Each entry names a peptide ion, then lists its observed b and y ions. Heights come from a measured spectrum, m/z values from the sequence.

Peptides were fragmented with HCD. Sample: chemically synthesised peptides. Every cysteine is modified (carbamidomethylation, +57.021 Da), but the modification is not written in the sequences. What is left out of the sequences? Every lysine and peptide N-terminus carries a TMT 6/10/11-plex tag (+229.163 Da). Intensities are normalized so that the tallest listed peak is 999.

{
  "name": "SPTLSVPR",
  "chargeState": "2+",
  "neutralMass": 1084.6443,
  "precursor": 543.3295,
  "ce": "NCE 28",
  "mz_values": [175.119, 272.172, 317.202, 371.240, 458.272, 515.303, 571.356, 628.387, 715.419, 769.457, 814.487, 911.540],
  "intensity_values": [260, 260, 999, 70, 60, 90, 70, 150, 360, 979, 679, 70],
  "annotation": ["y1", "y2", "b1", "y3", "y4", "b3", "y5", "b4", "b5", "y7", "b6", "b7"]
}

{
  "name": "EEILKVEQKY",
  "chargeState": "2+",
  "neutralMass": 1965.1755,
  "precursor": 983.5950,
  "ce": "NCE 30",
  "mz_values": [359.213, 488.255, 536.344, 539.339, 585.879, 601.339, 626.887, 650.400, 667.398, 683.429, 714.424, 739.971, 796.440, 804.492, 893.058, 895.509, 1071.681, 1170.750, 1252.767, 1299.792, 1365.851, 1427.851],
  "intensity_values": [350, 659, 120, 390, 80, 509, 180, 210, 579, 200, 539, 340, 490, 440, 999, 509, 410, 240, 210, 200, 140, 100],
  "annotation": ["b1", "b2", "b5 2+", "y2", "b6 2+", "b3", "y6 2+", "b7 2+", "y3", "y7 2+", "b4", "y8 2+", "y4", "y9 2+", "b9 2+", "y5", "b5", "b6", "y6", "b7", "y7", "b8"]
}

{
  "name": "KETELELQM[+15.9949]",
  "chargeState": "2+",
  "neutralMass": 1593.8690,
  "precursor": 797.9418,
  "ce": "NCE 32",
  "mz_values": [166.053, 294.112, 407.196, 473.784, 530.326, 587.428, 594.847, 651.389, 715.419, 817.518, 946.561, 1059.645, 1188.688, 1301.772, 1429.830],
  "intensity_values": [90, 60, 30, 190, 170, 40, 999, 480, 370, 20, 90, 80, 230, 100, 20],
  "annotation": ["y1", "y2", "y3", "b4 2+", "b5 2+", "b1", "b6 2+", "b7 2+", "b8 2+", "b3", "b4", "b5", "b6", "b7", "b8"]
}

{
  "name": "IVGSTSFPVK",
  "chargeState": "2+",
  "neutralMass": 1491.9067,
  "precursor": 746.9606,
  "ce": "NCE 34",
  "mz_values": [343.254, 376.276, 442.323, 475.344, 499.344, 572.397, 575.837, 586.376, 687.424, 719.465, 774.456, 806.497, 907.545, 921.524, 994.577, 1018.577, 1051.599, 1117.646, 1150.667],
  "intensity_values": [759, 549, 430, 30, 140, 999, 10, 140, 150, 220, 280, 180, 100, 320, 80, 10, 320, 110, 370],
  "annotation": ["b1", "y1", "b2", "y2", "b3", "y3", "y9 2+", "b4", "b5", "y4", "b6", "y5", "y6", "b7", "y7", "b8", "y8", "b9", "y9"]
}

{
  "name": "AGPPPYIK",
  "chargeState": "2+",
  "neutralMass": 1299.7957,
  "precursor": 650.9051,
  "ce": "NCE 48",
  "mz_values": [301.207, 358.229, 376.276, 423.768, 455.282, 489.360, 652.423, 749.476, 812.450, 846.529, 943.581],
  "intensity_values": [689, 999, 400, 30, 200, 200, 80, 150, 20, 100, 10],
  "annotation": ["b1", "b2", "y1", "y5 2+", "b3", "y2", "y3", "y4", "b6", "y5", "y6"]
}

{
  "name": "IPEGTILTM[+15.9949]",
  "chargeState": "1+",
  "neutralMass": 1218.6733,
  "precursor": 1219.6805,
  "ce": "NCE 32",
  "mz_values": [166.053, 267.101, 343.254, 380.185, 440.307, 493.269, 569.350, 626.371, 651.338, 727.419, 840.503, 877.434, 953.587, 1054.635],
  "intensity_values": [20, 60, 999, 40, 40, 20, 280, 110, 10, 519, 629, 350, 539, 280],
  "annotation": ["y1", "y2", "b1", "y3", "b2", "y4", "b3", "b4", "y6", "b5", "b6", "y8", "b7", "b8"]
}

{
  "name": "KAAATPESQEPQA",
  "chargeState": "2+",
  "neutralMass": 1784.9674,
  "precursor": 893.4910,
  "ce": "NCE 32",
  "mz_values": [218.114, 315.166, 444.209, 564.345, 587.428, 607.861, 671.890, 729.502, 736.411, 784.938, 800.539, 848.967, 885.395, 901.587, 1127.682, 1214.714, 1342.773, 1471.816],
  "intensity_values": [110, 999, 30, 100, 70, 70, 200, 60, 679, 70, 100, 80, 40, 240, 70, 40, 70, 240],
  "annotation": ["y2", "y3", "y4", "b7 2+", "b1", "b8 2+", "b9 2+", "b3", "b10 2+", "b11 2+", "b4", "b12 2+", "y8", "b5", "b7", "b8", "b9", "b10"]
}